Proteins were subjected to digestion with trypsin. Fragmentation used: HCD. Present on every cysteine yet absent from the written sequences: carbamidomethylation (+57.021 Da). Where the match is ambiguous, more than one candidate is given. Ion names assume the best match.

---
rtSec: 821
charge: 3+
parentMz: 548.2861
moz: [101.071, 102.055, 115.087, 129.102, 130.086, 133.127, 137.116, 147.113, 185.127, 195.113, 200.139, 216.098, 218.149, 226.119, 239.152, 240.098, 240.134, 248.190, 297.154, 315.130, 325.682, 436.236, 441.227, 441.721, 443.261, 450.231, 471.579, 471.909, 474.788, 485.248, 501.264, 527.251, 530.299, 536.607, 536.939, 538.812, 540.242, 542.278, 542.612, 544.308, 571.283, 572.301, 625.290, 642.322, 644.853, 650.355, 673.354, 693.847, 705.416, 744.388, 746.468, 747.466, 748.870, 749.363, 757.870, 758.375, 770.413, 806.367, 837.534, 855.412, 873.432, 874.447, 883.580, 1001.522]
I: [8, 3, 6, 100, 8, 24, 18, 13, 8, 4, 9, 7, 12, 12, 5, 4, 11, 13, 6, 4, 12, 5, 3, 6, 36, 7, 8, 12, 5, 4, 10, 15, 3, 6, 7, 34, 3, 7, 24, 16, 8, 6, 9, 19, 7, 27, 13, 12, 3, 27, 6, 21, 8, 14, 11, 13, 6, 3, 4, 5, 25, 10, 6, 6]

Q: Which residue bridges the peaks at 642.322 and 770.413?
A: Gap of 128.091 observed, consistent with residue mass 128.095 for lysine (K).

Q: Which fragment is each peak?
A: y1-H2O 129.102; y4 443.261; y7 744.388; y8 873.432; prec-NH3^3 542.612; b6 642.322; y5 544.308; y14-NH3^2 749.363; y1 147.113; y6 673.354; y14^2 isotope 758.375; y2 218.149; y13^2 693.847; internal PQ 226.119; y14^2 757.870; b2-NH3 240.134; y9^2 501.264; b6-NH3 625.290; y2-H2O 200.139; Q immonium 101.071; b14^2 748.870; b5 571.283; y1-NH3 130.086; prec-H2O^3 542.278; b8^2 450.231; b7 770.413; internal PQA 297.154; b8-NH3^2 441.721; y9 1001.522; y11^2 572.301; y8-H2O 855.412; b2-H2O 239.152; internal NEA 315.130; E immonium 102.055; b8-H2O^2 441.227

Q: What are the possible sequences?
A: KQNEAAKEAETPQAK
Estimated probability: 99%

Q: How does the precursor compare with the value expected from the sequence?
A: The error is +2.6 ppm, given a calculated m/z of 548.2847.

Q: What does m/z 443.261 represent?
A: Ion y4 is the peak at m/z 443.261: the last 4 residues (PQAK), charge 1+.

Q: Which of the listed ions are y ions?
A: y1, y2, y4, y5, y6, y7, y8, y9, y11, y13 and y14.

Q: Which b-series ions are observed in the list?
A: b5, b6, b7, b8 and b14.